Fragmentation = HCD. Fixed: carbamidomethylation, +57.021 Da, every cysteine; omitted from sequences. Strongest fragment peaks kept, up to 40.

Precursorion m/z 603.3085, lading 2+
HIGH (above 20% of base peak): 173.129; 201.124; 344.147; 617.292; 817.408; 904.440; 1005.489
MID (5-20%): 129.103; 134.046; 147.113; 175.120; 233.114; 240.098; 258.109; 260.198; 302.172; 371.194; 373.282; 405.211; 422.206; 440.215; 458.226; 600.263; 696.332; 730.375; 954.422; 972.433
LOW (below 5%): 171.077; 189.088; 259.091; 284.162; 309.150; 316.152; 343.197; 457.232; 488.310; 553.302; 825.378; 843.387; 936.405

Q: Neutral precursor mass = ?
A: 1204.602 Da. Working: subtract the proton mass 1.00728 from the m/z, then multiply by 2.

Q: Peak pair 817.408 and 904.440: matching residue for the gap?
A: Observed difference: 87.032. Matching residue: serine (S). Residue mass: 87.032.

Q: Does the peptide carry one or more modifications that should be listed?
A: No, there is none to report.

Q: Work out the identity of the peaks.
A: y(1) at 175.120; y(3) at 405.211; y(5) at 617.292; y(5) 2+ at 309.150; y(6) at 730.375; y(7) at 817.408; y(8) at 904.440; y(9) at 1005.489; b(2) at 201.124; b(3) at 302.172; y(5)-NH3 at 600.263; b(3)-H2O at 284.162; b(4)-H2O at 371.194; b(5)-H2O at 458.226; a(2) at 173.129; int. TS-H2O at 171.077; int. TS at 189.088

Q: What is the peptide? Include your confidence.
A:
1) SITSSIPDTER: firm

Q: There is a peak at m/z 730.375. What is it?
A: It is y(6) at m/z 730.375: the last 6 residues (IPDTER), charge 1+.

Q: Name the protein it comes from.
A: Segment polarity protein dishevelled homolog DVL-3 (DVL3, Q92997), residues 390 to 400.

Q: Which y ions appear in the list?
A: y1, y3, y5, y6, y7, y8 and y9.